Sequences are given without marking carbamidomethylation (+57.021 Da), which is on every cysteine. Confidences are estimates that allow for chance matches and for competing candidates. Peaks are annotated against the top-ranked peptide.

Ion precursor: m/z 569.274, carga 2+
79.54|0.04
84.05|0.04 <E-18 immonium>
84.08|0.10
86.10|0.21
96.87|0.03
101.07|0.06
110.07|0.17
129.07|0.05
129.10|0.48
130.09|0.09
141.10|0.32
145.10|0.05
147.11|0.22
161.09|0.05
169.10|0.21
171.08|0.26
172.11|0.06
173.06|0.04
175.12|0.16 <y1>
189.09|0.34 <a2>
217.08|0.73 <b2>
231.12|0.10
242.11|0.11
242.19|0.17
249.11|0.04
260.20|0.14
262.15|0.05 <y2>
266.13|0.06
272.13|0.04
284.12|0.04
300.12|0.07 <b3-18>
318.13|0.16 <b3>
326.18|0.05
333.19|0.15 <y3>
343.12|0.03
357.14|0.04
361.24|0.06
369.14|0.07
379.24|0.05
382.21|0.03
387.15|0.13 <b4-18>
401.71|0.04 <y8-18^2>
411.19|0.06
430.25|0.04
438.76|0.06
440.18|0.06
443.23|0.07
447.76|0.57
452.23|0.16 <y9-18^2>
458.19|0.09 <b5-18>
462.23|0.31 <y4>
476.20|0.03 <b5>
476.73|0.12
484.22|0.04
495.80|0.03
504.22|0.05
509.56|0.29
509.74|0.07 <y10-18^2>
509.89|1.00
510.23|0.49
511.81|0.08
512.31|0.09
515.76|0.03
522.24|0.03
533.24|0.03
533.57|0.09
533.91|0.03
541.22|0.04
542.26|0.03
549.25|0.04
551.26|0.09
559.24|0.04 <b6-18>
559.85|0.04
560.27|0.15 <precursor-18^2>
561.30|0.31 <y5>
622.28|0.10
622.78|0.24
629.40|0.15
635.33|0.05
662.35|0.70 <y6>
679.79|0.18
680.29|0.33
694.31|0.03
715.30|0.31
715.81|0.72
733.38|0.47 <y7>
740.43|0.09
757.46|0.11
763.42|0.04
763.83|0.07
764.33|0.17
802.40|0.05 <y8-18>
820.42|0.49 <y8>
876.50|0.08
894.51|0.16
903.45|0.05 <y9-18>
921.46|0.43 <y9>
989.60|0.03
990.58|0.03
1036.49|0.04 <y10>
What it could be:
* TDTSATVEASR (prob. 0.99)
Modifications: none; Elemental formula: C44H76N14O21; Theoretical neutral mass: 1136.5309 Da; Intensity explained: 35%; Cleavages seen: 10 of 10; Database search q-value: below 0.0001; Order taken from the database: none
Likely co-fragmented peptide: LKHQGAGAILK [z=2] - y1 147.11, b2 242.19, y2 260.20, b3 379.24, y7 629.40, y8 757.46, b8 763.42, b9 876.50, y9 894.51

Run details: Proteins were cut into peptides with trypsin. Instrument = Q Exactive; fragmentation = HCD.